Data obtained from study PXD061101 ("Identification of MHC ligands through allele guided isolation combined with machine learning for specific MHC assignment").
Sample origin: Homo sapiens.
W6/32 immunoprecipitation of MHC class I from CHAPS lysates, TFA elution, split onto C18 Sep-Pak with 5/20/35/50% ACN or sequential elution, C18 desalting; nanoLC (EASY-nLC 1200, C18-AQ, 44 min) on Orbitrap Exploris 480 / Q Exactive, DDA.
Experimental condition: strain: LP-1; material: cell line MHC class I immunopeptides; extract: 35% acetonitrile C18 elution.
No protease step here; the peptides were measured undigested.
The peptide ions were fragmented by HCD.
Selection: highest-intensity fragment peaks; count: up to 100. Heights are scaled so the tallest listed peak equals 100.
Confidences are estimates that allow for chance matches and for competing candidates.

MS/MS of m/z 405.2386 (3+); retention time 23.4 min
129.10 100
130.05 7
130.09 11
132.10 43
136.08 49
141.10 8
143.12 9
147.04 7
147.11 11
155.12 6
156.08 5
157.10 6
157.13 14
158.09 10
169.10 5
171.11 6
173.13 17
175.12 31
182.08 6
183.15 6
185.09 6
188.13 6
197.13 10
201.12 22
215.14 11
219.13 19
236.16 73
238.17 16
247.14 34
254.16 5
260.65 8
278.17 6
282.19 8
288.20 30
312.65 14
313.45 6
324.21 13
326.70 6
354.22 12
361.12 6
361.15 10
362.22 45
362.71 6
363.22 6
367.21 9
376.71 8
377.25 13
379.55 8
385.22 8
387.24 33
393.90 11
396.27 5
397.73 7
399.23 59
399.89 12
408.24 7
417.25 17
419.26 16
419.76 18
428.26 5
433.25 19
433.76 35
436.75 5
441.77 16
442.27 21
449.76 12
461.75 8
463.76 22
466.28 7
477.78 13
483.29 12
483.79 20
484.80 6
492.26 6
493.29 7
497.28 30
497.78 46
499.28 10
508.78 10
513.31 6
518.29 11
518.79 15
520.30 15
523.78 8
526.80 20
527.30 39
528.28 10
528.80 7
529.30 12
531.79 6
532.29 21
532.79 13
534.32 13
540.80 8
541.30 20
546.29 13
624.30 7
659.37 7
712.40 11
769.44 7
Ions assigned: 158.09 (y1-NH3), 175.12 (y1), 215.14 (a2), 278.17 (b4²⁺), 288.20 (y2), 362.22 (y8³⁺), 399.23 (b3), 408.24 (y6²⁺), 417.25 (y3), 463.76 (b7²⁺), 477.78 (y7-NH3²⁺), 520.30 (b8²⁺), 528.28 (y4-H2O), 534.32 (y8-NH3²⁺), 546.29 (y4), 659.37 (y5)
Proposed peptide: ELRRLEELR
Confidence: medium
Runners-up: LERLREEIR, very low; AAQRKLEELR, very low
The evidence is split between these peptides.
Observed mass: 1212.694 Da